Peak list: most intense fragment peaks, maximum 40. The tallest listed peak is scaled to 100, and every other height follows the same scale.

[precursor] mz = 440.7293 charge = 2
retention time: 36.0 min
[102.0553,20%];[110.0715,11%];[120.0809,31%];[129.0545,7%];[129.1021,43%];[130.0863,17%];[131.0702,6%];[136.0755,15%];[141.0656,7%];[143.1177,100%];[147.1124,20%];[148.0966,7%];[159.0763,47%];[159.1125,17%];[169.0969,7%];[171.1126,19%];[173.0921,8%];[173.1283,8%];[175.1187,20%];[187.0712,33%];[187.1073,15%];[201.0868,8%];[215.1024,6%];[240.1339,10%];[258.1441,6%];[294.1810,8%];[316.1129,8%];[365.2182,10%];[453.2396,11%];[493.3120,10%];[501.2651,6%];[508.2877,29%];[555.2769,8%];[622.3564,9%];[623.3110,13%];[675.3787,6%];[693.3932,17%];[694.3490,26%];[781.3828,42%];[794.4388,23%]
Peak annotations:
| m/z | ion |
|---|---|
| 175.12 | y1 +R |
| 508.29 | y4 +SFV |
| 623.31 | y5 +D |
| 694.35 | y6 +A |
| 781.38 | y7 +S |
| 187.11 | b2 +VS |
| 258.14 | b3 +A |
| 169.10 | b2-H2O |
| 240.13 | b3-H2O |
| 159.11 | a2 |
| 120.08 | imm(F) |
Sequence: VSADSFVR (99%)
Monoisotopic mass: 879.4450 Da
Share of listed intensity explained: 30%
Bonds covered: 5 of 7
Neutral mass: 879.444 Da

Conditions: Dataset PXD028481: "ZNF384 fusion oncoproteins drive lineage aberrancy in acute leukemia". Sample organism: Homo sapiens. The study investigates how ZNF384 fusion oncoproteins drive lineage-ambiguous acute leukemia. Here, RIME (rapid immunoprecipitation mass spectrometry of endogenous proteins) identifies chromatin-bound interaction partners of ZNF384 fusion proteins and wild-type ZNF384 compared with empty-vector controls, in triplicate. Digestion enzyme: trypsin. The mass spectrometer used was Q Exactive, with HCD as the fragmentation method.